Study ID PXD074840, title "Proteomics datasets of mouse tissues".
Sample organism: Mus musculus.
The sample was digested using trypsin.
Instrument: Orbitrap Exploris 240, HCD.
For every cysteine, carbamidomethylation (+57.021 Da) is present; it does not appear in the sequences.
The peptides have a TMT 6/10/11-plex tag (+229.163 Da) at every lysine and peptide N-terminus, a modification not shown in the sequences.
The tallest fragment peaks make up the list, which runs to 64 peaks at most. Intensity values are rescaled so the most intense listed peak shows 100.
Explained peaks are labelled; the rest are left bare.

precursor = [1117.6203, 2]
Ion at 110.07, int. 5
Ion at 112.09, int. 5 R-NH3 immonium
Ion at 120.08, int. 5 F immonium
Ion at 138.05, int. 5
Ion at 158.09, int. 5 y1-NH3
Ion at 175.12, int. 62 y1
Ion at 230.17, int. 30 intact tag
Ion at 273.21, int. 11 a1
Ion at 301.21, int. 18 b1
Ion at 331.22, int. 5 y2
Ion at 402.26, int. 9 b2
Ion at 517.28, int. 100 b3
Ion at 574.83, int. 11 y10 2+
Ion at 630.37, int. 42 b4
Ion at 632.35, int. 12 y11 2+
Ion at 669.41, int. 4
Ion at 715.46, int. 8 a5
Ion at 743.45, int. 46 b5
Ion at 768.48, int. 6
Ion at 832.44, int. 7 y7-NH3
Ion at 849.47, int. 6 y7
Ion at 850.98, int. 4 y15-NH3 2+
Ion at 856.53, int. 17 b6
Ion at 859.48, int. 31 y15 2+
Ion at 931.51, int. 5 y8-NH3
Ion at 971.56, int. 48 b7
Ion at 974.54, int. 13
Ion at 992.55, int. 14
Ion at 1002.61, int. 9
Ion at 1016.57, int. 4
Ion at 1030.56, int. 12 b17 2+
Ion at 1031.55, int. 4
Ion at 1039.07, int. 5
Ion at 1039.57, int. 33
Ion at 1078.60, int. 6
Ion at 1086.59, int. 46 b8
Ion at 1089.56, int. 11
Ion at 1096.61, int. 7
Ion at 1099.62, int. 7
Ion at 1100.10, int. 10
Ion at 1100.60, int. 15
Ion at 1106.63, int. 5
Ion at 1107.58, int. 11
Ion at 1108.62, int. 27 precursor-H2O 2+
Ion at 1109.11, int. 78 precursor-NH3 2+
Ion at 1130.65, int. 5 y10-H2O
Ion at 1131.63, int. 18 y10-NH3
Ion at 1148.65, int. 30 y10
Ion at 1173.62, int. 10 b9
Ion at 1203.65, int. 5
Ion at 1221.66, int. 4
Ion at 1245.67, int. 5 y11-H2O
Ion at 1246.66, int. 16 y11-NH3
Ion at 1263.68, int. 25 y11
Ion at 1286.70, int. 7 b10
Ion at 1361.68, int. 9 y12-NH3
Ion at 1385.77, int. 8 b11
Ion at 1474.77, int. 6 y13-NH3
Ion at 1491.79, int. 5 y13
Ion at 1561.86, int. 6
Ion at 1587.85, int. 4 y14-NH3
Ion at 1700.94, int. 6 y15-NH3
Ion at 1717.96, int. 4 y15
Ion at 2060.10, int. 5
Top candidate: ATDLLLDDSLVSLFGNRR (prob. 0.99)
Backbone bonds with an ion: 13 of 17 | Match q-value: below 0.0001 | From protein: Peroxiredoxin-5, mitochondrial (Prdx5, P99029)